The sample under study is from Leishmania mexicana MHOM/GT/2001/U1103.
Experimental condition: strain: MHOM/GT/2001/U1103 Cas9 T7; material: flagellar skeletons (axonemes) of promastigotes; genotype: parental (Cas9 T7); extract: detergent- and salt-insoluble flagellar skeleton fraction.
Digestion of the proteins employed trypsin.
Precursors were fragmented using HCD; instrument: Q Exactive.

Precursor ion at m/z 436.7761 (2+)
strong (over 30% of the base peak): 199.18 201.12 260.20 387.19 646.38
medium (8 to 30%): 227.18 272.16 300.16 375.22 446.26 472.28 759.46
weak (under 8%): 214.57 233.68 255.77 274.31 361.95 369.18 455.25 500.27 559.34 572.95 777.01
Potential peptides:
1. LISLADIK - confident, 99%
Mods: none
Calculated mass: 871.5379 Da
Intensity explained: 90%
Cleavages seen: 6 of 7
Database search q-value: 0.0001
Order not shown by the fragments: I7-K8
Peak annotations: 199.18 = a2, 201.12 = internal IS, 227.18 = b2, 260.20 = y2, 272.16 = internal SLA, 300.16 = internal LAD, 375.22 = y3, 387.19 = internal SLAD, 446.26 = y4, 559.34 = y5, 646.38 = y6, 759.46 = y7